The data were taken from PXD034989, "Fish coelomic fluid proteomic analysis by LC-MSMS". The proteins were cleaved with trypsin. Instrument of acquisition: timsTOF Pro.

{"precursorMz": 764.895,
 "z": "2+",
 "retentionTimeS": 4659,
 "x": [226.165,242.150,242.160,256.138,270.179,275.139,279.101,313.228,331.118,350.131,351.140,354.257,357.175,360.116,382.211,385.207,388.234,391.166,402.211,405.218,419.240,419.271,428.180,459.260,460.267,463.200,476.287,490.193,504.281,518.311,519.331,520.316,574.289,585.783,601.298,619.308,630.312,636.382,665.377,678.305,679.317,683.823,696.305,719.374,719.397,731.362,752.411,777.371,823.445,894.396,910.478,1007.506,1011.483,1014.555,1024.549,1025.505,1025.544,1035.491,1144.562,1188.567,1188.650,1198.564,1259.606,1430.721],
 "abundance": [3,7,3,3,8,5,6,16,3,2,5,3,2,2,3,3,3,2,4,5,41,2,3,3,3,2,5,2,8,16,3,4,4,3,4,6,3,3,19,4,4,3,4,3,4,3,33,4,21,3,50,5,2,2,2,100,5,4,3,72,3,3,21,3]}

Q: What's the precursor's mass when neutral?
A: The calculation (m/z − 1.00728) × 2 returns 1527.775 Da.

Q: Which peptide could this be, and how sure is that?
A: VGLAYDSASFVPFR
ID confidence: 99%

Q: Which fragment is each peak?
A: y3 419.240, y4 518.311, y5 665.377, y6 752.411, y7 823.445, y8 910.478, y9 1025.505, y10 1188.567, y11 1259.606, y11 2+ 630.312, b3 270.179, b5 504.281, b6 619.308, b8 777.371, b10 1011.483, y3-NH3 402.211, y10-H2O 2+ 585.783, b6-H2O 601.298, a5 476.287, internal GLA 242.150